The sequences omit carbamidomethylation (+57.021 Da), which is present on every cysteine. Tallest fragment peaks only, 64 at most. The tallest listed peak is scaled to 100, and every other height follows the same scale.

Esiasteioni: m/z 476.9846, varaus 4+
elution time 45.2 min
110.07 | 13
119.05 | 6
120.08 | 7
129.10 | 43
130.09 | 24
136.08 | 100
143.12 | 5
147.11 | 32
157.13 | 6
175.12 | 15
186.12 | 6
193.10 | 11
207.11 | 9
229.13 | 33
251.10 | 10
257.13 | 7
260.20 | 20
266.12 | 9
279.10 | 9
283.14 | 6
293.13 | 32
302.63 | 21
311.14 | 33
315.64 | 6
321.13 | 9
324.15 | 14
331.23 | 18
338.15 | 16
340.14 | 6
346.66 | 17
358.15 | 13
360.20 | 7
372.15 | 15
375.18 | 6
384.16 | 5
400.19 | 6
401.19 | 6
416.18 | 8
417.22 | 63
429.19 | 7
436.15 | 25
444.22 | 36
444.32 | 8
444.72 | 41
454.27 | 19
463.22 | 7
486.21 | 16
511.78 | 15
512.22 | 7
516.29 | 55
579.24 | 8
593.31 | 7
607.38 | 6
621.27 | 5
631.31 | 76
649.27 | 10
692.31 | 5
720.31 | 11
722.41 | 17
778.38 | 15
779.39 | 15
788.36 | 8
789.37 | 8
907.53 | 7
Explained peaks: {"Imm-H": 110.07, "y1-H2O": 129.10, "y1-NH3": 130.09, "Imm-Y": 136.08, "y1": 147.11, "a2": 193.10, "y2": 260.20, "y3": 331.23, "b3-H2O": 340.14, "b3": 358.15, "int DGKD": 416.18, "int YHQ": 429.19, "y4": 444.32, "y8²⁺": 454.27, "int DYIA": 463.22, "b4": 486.21, "y9²⁺": 511.78, "y10²⁺": 593.31, "y5": 607.38, "b5": 649.27, "a6": 692.31, "b6": 720.31, "y6": 722.41, "y8": 907.53}
ID: GYHQYAYDGKDYIALK [firm]
Formula: C89H125N21O26 | Explained intensity: 38% | Bonds covered: 12 of 15 | Observed mass: 1903.909 Da | Order taken from the database: G1-H3, G9-K10

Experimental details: Taxonomy: Homo sapiens. Conditions of this sample: clinical group: histologically normal; time: adult; material: B cells; extract: SDS-PAGE gel protein fractionation; method: gel fractionation, LTQ Orbitrap Elite; fraction: 16. These are HCD spectra.